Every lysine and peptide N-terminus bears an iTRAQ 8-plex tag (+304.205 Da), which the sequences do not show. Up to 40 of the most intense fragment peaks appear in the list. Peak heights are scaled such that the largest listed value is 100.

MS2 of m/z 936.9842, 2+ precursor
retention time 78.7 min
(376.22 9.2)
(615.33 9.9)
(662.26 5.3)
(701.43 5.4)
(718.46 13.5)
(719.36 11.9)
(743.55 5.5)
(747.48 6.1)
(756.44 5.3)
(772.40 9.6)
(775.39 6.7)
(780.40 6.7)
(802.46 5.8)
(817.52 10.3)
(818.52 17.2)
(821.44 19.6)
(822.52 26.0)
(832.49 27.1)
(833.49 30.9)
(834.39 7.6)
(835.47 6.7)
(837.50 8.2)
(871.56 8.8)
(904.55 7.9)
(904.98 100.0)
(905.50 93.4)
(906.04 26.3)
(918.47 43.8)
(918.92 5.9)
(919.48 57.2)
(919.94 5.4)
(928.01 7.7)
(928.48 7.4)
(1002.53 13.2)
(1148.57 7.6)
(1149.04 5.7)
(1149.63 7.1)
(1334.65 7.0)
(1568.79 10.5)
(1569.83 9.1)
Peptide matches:
  AYGGAYDVM[Oxidation]SSK [0.90]
PTMs: oxidation on M9 | Bonds covered: 4 of 11 | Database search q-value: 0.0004 | Source protein: Propionyl-CoA carboxylase beta chain, mitochondrial (PCCB, P05166) | Location: 434-445 | Species: Homo sapiens | Observed mass: 1871.954 Da | Residues the ladder does not order: G3-D7, M9-K12
Annotation: 772.40 is y4, 871.56 is y5, 1334.65 is y10, 376.22 is b1, 1002.53 is b7, 928.01 is precursor-H2O(2+)

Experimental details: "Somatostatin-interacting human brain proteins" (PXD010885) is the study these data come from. The biological material was derived from Homo sapiens. Recorded for this sample: material: brain frontal lobe extract; clinical group: non-dementia postmortem; extract: streptavidin affinity capture eluate with biotinylated somatostatin peptide baits; mixed baits: SST28, SST14, SST14Δ7–10 control. Cleaved with trypsin. Note that the data were acquired on Orbitrap Fusion ETD with CID fragmentation. Expect fragment mass errors of up to 0.5 m/z.